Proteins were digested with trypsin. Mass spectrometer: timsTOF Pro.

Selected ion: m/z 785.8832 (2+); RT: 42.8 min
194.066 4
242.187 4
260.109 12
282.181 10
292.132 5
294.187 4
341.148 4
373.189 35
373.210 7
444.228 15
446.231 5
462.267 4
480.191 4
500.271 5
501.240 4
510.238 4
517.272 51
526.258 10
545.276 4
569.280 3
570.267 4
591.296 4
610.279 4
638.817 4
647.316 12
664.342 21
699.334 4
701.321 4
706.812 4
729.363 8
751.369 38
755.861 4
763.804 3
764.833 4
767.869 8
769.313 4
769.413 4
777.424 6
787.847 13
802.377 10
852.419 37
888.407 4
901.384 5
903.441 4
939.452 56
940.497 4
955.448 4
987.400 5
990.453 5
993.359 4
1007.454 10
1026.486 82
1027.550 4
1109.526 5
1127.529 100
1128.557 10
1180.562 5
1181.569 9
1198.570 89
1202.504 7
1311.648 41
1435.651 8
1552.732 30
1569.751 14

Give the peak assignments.
260.109 b2; 373.189 b3; 373.210 int(LATS); 444.228 b4; 517.272 y5; 545.276 b5; 647.316 y6-NH3; 664.342 y6; 701.321 b7-H2O; 751.369 y7; 802.377 b8-H2O; 852.419 y8; 939.452 y9; 1026.486 y10; 1109.526 y11-H2O; 1127.529 y11; 1180.562 y12-H2O; 1198.570 y12; 1311.648 y13

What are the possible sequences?
VC(+57.02)LATSSTSFPSGTR
Est. probability: 0.99
Lower-ranked matches: none close